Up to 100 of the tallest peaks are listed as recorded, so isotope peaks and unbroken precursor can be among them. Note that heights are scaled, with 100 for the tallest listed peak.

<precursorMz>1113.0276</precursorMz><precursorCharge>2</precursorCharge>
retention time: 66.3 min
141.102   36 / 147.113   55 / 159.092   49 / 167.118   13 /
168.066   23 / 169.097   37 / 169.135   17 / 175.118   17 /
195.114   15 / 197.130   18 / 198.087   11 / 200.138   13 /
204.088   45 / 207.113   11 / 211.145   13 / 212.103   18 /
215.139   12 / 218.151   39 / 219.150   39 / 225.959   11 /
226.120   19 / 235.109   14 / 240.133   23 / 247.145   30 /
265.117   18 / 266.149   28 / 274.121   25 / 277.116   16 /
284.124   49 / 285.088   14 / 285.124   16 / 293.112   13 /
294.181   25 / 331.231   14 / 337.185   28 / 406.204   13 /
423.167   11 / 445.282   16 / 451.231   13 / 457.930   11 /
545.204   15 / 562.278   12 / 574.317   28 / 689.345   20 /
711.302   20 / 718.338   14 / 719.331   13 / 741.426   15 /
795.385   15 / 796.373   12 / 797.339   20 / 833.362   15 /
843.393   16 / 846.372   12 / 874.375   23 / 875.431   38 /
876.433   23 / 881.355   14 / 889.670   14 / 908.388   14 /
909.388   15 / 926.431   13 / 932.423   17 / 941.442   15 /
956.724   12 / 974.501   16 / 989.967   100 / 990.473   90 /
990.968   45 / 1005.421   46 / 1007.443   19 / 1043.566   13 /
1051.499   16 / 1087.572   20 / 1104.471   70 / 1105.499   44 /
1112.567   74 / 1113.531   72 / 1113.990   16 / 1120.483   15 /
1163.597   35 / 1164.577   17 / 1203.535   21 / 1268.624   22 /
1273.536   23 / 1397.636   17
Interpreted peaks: 989.967 y17²⁺, 990.473 y17²⁺ iso1, 147.113 y1, 159.092 immonium W, 990.968 y17²⁺ iso2, 218.151 y2, 219.150 a2, 875.431 y7, 247.145 b2, 266.149 PPA internal, 574.317 y5, 876.433 y7 iso1, 240.133 PAA internal, 1268.624 y10, 689.345 y6, 1397.636 y11, 932.423 y16-H2O²⁺, 445.282 y4, 974.501 y8, 941.442 y16²⁺, 545.204 WDEN internal, 331.231 y3, 451.231 PPAAN internal
Top hit: VFPPAANMEYMVWDENLAK
Assignment confidence: 0.99
Modifications: none
Monoisotopic mass: 2224.0333 Da
Intensity explained: 36%
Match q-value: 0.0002
Protein's organism: Homo sapiens

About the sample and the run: The sample under study is from Homo sapiens. Conditions of this sample: material: whole ejaculate; clinical group: healthy normozoospermic fertile. Protease: trypsin. The spectra were recorded on Q Exactive HF.